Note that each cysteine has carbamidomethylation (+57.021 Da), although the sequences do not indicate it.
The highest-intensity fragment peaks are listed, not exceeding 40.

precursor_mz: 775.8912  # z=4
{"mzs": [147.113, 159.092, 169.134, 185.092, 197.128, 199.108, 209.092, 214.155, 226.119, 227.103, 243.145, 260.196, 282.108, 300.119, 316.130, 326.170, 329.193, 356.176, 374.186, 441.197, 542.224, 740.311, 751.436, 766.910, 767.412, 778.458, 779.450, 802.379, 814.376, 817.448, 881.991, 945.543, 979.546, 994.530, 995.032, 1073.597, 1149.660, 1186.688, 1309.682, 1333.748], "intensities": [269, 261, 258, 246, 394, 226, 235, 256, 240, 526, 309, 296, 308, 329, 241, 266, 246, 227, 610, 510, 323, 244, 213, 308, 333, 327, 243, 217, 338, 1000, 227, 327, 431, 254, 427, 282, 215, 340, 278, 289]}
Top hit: NKMPVEDPSDPEWELFLQKPEVTMLK
Assignment confidence: 90%
PTMs: none | Chemical formula: C140H218N32O43S2 | Precursor mass error: +1.9 ppm | Bonds covered: 11 of 25 | From protein: Lipoxygenase (KK1_021865, A0A151TMH0) | Residues: 775-800 | Residues the ladder does not order: N1-K2, P4-D7, P8-D10, P11-L15, P20-M24
Assignments: y1 (147.11), y2 (260.20), y7 (817.45), y8 (945.54), y9 (1073.60), y10 (1186.69), y11 (1333.75), y16²⁺ (994.53), b2 (243.15), b3 (374.19), b7 (814.38), b2-NH3 (226.12), b3-H2O (356.18), int(PV-CO) (169.13), int(PS) (185.09), int(PV) (197.13), int(PE-CO) (199.11), int(PE-H2O) (209.09), int(PE) (227.10), int(DPS-H2O) (282.11), int(DPS) (300.12), int(EW) (316.13), int(PVE) (326.17), int(PVED) (441.20), int(PEWE) (542.22), int(PEWELF) (802.38), W immonium (159.09), y16²⁺+i (995.03)

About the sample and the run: Organism of origin: Cajanus cajan. The digesting enzyme was trypsin. Analysis was carried out on Q Exactive HF.